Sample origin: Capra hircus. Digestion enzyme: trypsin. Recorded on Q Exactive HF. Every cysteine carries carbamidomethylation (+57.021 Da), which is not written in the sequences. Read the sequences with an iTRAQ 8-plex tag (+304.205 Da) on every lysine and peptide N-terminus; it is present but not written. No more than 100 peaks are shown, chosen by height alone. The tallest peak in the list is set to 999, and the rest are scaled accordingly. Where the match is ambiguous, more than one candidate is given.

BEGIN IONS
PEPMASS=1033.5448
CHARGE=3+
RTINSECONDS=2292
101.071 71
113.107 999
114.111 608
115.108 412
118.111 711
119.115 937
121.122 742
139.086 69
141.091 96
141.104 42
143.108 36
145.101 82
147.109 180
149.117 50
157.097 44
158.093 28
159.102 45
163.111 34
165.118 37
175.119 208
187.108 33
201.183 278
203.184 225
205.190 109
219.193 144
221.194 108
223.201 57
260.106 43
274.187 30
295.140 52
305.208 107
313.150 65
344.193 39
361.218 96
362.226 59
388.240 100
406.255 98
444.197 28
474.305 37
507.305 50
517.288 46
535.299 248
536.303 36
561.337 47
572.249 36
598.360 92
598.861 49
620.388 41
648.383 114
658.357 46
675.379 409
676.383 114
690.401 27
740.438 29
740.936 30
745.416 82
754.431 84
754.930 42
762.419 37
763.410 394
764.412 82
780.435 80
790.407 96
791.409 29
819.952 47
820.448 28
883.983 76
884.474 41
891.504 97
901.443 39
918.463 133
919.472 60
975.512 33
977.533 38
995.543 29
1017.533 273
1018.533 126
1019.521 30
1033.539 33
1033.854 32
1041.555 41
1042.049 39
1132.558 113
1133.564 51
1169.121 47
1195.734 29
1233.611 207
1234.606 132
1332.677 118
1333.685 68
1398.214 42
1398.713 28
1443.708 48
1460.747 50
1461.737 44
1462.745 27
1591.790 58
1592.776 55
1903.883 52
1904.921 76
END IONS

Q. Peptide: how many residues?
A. The peptide has 22 residues.

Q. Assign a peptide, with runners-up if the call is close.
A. TEIDKPSQMQVTDVQDNSISVR
Reliability: confident, 99%
Alternatives: nothing close

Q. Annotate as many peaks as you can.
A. immonium Q = 101.071 | tag reporter = 113.107 | tag reporter = 114.111 | tag reporter = 115.108 | tag reporter = 118.111 | tag reporter = 119.115 | tag reporter = 121.122 | y1-NH3 = 158.093 | y1 = 175.119 | internal-SV = 187.108 | internal-QM = 260.106 | y2 = 274.187 | internal-PSQ-H2O = 295.140 | internal-PSQ = 313.150 | y3-NH3 = 344.193 | y3 = 361.218 | b1 = 406.255 | y4 = 474.305 | a2 = 507.305 | b2-H2O = 517.288 | b2 = 535.299 | b2 isotope = 536.303 | y5 = 561.337 | internal-PSQMQ = 572.249 | b5(2+) = 598.360 | b5(2+) isotope = 598.861 | a3 = 620.388 | b3 = 648.383 | y6-NH3 = 658.357 | y6 = 675.379 | y6 isotope = 676.383 | b7(2+) = 690.401 | b8(2+) = 754.431 | b8(2+) isotope = 754.930 | b4 = 763.410 | b4 isotope = 764.412 | y7 = 790.407 | y7 isotope = 791.409 | b9(2+) = 819.952 | b9(2+) isotope = 820.448 | b10(2+) = 883.983 | y8-NH3 = 901.443 | y8 = 918.463 | y8 isotope = 919.472 | y9 = 1017.533 | y9 isotope = 1018.533 | b13(2+) = 1041.555 | b13(2+) isotope = 1042.049 | y10 = 1132.558 | y10 isotope = 1133.564 | y11 = 1233.611 | y11 isotope = 1234.606 | y12 = 1332.677 | y12 isotope = 1333.685 | y13-NH3 = 1443.708 | y13 = 1460.747 | y14 = 1591.790